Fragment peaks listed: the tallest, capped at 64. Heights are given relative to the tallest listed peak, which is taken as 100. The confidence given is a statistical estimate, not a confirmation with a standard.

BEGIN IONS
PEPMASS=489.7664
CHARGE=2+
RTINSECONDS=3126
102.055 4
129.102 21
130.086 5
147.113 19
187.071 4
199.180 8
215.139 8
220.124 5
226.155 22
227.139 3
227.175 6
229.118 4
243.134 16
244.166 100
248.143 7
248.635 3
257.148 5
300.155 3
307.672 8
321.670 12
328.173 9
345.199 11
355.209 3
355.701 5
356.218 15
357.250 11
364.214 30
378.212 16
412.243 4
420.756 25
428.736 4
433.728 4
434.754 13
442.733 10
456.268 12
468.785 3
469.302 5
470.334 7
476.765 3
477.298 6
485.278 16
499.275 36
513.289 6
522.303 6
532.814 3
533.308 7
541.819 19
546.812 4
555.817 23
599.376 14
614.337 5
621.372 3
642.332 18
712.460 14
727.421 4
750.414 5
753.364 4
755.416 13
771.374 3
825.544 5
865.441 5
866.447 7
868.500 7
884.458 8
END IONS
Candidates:
1. LDEVAYIR, probability 0.70
2. IEDVAYLR, probability 0.15
Observed mass: 977.518 Da
Assignments for the leading candidate: 522.303 is y4 | 865.441 is y7 | 750.414 is y6 | 102.055 is immonium E | 229.118 is b2 | 621.372 is y5
Probable co-eluting peptide: RGNKGELLEILPK [z=3] - 147.113 is y1 | 244.166 is y2 | 328.173 is b3 | 357.250 is y3 | 456.268 is b4 | 470.334 is y4 | 513.289 is b5 | 599.376 is y5 | 642.332 is b6 | 712.460 is y6 | 755.416 is b7 | 825.544 is y7 | 868.500 is b8

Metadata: The sample: organism: Homo sapiens; method: Orbitrap Fusion Lumos, trypsin digest, EThcD. Proteins were proteolysed with trypsin. Fragmented using HCD.